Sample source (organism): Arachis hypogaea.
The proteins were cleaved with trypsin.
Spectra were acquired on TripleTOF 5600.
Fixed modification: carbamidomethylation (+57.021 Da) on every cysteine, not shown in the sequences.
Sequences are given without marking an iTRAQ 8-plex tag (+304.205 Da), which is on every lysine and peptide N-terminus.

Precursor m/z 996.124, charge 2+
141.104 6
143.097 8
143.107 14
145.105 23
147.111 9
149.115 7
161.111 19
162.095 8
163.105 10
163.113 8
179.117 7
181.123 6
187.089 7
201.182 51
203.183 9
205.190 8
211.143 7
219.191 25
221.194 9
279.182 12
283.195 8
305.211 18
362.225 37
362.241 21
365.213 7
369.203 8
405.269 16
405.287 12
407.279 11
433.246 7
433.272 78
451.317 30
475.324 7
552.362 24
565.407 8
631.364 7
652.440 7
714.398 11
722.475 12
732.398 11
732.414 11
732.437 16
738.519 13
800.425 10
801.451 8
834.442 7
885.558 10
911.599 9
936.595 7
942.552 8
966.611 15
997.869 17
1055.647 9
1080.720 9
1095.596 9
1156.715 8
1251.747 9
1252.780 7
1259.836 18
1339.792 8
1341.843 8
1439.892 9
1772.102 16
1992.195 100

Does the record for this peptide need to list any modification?
Negative.

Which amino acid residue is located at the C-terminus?
K (lysine).

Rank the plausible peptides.
1) GAPTTPLITIAVTK (confidence 99%)

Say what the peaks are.
305.211 [cleaved tag], 362.241 [b1], 405.269 [a2], 433.272 [b2], 451.317 [y1], 552.362 [y2], 631.364 [b4], 714.398 [b5-H2O], 722.475 [y4], 732.414 [b5], 936.595 [y6], 942.552 [b7], 1055.647 [b8], 1251.747 [b10-H2O], 1259.836 [y9], 1439.892 [b12]

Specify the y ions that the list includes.
y1, y2, y4, y6 and y9.